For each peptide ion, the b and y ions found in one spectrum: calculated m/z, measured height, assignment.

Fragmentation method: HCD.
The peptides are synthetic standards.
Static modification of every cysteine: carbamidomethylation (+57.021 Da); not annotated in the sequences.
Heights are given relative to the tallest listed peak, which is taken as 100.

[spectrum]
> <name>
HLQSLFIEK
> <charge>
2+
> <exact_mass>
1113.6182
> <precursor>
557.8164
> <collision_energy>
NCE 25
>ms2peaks
[147.1128,23] <y1>
[251.1503,92] <b2>
[276.1554,25] <y2>
[363.7003,2] <b6²⁺>
[379.2088,8] <b3>
[389.2395,9] <y3>
[420.2423,2] <b7²⁺>
[466.2408,3] <b4>
[489.2870,3] <y8²⁺>
[536.3079,5] <y4>
[579.3250,11] <b5>
[649.3920,3] <y5>
[726.3933,34] <b6>
[736.4240,21] <y6>
[839.4774,31] <b7>
[864.4825,100] <y7>
[968.5200,29] <b8>
[977.5666,48] <y8>

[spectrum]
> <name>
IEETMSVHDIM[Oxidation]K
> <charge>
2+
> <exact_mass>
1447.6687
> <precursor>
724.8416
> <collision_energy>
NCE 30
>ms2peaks
[147.1128,13] <y1>
[243.1339,100] <b2>
[294.1482,20] <y2>
[372.1765,26] <b3>
[407.2323,16] <y3>
[423.2129,2] <y7²⁺>
[473.2242,16] <b4>
[488.7332,7] <y8²⁺>
[521.7291,2] <b9²⁺>
[522.2592,22] <y4>
[539.2570,18] <y9²⁺>
[603.7783,38] <y10²⁺>
[604.2647,13] <b5>
[659.3181,74] <y5>
[668.2996,44] <y11²⁺>
[758.3865,19] <y6>
[845.4186,62] <y7>
[927.4241,7] <b8>
[976.4590,35] <y8>
[1042.4509,21] <b9>
[1077.5067,45] <y9>
[1155.5350,12] <b10>
[1206.5493,51] <y10>
[1302.5704,9] <b11>
[1335.5919,8] <y11>

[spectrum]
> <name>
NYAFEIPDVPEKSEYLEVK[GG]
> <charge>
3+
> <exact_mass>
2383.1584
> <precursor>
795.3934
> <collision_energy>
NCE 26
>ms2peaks
[261.1557,78] <y1>
[278.1135,89] <b2>
[349.1506,75] <b3>
[360.2242,46] <y2>
[489.2667,14] <y3>
[496.2191,8] <b4>
[602.3508,7] <y4>
[625.2617,8] <b5>
[668.3432,15] <y10²⁺>
[717.8774,8] <y11²⁺>
[738.3457,8] <b6>
[823.9172,100] <y13²⁺>
[880.4593,28] <y14²⁺>
[944.9806,27] <y15²⁺>
[981.4888,9] <y7>
[1018.5148,40] <y16²⁺>
[1054.0333,36] <y17²⁺>
[1335.6791,25] <y10>
[1646.8271,12] <y13>

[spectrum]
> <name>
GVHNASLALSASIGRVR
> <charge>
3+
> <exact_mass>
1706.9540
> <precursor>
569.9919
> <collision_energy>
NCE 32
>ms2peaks
[157.0972,1] <b2>
[175.1190,11] <y1>
[294.1561,19] <b3>
[408.1990,5] <b4>
[423.2512,2] <y8²⁺>
[479.2361,3] <b5>
[479.7932,1] <y9²⁺>
[487.3099,1] <y4>
[515.3118,6] <y10²⁺>
[571.8538,7] <y11²⁺>
[615.3699,24] <y12²⁺>
[650.8884,42] <y13²⁺>
[687.4260,3] <y6>
[707.9099,100] <y14²⁺>
[750.3893,3] <b8>
[776.4393,17] <y15²⁺>
[845.4952,3] <y8>

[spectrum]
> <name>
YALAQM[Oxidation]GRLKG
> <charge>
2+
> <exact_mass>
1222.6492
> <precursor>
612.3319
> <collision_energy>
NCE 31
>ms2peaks
[204.1343,12] <y2>
[235.1077,100] <b2>
[348.1918,54] <b3>
[403.2211,7] <y7²⁺>
[419.2289,14] <b4>
[438.7396,23] <y8²⁺>
[495.2817,90] <y9²⁺>
[530.3409,27] <y5>
[530.8002,36] <y10²⁺>
[574.8159,16] <b10²⁺>
[677.3763,28] <y6>
[805.4349,34] <y7>
[876.4720,71] <y8>
[907.4454,6] <b8>
[989.5561,34] <y9>
[1020.5295,10] <b9>

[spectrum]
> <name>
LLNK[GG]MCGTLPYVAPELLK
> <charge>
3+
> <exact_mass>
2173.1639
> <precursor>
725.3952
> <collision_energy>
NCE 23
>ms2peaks
[147.1128,1] <y1>
[227.1754,5] <b2>
[341.2183,2] <b3>
[515.3026,100] <y9²⁺>
[516.7519,8] <b8²⁺>
[571.8446,10] <y10²⁺>
[573.2939,12] <b9²⁺>
[583.3562,2] <b4>
[599.3763,9] <y5>
[621.8203,2] <b10²⁺>
[670.4134,15] <y6>
[703.3520,3] <b11²⁺>
[714.3967,5] <b5>
[730.8945,1] <y13²⁺>
[752.8862,3] <b12²⁺>
[769.4818,16] <y7>
[796.4147,2] <y14²⁺>
[874.4274,2] <b6>
[917.4837,2] <y15²⁺>
[931.4488,1] <b7>
[932.5452,9] <y8>
[974.5052,10] <y16²⁺>
[1029.5979,74] <y9>
[1032.4965,11] <b8>
[1142.6820,2] <y10>
[1145.5806,32] <b9>